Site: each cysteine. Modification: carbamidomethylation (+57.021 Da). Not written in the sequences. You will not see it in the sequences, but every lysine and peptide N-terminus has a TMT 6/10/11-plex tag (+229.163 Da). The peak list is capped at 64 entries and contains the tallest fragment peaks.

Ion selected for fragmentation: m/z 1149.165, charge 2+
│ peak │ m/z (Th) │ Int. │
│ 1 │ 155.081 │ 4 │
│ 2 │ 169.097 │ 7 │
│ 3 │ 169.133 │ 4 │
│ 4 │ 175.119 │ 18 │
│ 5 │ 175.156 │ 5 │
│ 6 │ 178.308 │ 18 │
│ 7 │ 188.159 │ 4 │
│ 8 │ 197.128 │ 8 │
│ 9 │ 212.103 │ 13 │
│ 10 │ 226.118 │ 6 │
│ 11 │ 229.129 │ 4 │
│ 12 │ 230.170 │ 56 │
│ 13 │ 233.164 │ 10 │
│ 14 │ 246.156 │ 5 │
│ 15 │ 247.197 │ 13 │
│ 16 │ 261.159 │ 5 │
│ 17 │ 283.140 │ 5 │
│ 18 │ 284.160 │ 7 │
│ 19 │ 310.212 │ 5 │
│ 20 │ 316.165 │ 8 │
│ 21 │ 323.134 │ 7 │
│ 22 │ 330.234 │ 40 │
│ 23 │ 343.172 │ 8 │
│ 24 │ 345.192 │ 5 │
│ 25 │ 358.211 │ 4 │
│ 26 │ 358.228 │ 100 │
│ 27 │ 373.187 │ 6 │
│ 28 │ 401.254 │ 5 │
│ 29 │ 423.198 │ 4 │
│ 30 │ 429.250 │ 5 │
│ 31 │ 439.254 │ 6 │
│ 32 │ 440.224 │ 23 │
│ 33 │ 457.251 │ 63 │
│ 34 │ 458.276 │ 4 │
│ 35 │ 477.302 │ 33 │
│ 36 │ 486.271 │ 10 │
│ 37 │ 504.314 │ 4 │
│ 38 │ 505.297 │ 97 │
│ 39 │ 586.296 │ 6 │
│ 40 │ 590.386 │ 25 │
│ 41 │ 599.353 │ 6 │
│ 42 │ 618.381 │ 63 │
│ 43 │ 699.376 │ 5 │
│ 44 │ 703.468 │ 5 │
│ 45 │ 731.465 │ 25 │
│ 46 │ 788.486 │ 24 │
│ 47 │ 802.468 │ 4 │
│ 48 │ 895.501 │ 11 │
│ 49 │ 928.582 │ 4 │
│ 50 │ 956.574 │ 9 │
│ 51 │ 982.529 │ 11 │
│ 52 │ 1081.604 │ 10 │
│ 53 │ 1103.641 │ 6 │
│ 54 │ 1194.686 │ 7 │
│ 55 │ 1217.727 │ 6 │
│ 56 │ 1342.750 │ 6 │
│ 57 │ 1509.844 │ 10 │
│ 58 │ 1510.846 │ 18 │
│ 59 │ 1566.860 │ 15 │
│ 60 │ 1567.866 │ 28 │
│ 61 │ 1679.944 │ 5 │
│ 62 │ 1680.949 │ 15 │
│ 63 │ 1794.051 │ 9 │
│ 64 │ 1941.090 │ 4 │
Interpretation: QFLLGPAFLVSPVLEPNAR
P(correct): 99%
Modifications: only the fixed ones
Molecular formula: C106[13C]4H174N25[15N]O27
Intensity explained: 86%
Backbone bonds with an ion: 15 of 18
From protein: Sucrase-isomaltase, intestinal (Mgam, A0A571BF69)
Taxon: Mus musculus
Marked peaks: 155.081: internal GP | 169.097: internal PA | 169.133: internal PV-28 | 175.119: y1 | 197.128: internal PV | 212.103: internal PN | 226.118: internal GPA | 229.129: y2-17 | 230.170: intact tag | 233.164: internal FL-28 | 246.156: y2 | 261.159: internal FL | 283.140: internal PNA | 284.160: internal VSP | 310.212: internal PVL | 316.165: internal PAF | 330.234: a1 | 343.172: y3-17 | 358.228: b1 | 373.187: internal GPAF | 429.250: internal PAFL | 439.254: internal PVLE | 440.224: y4-17 | 457.251: y4 | 477.302: a2 | 505.297: b2 | 586.296: y5 | 590.386: a3 | 618.381: b3 | 699.376: y6 | 703.468: a4 | 731.465: b4 | 788.486: b5 | 895.501: y8 | 928.582: a7 | 956.574: b7 | 982.529: y9 | 1081.604: y10 | 1103.641: b8 | 1194.686: y11 | 1509.844: y14 | 1510.846: y14+i | 1566.860: y15 | 1567.866: y15+i | 1679.944: y16

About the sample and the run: The specimen is from Mus musculus. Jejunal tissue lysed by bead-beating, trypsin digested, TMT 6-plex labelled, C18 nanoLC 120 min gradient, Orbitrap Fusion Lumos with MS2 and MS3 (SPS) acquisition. The sample: material: jejunal tissue. For digestion, trypsin was used. MS/MS on Orbitrap Fusion Lumos, fragmentation by HCD.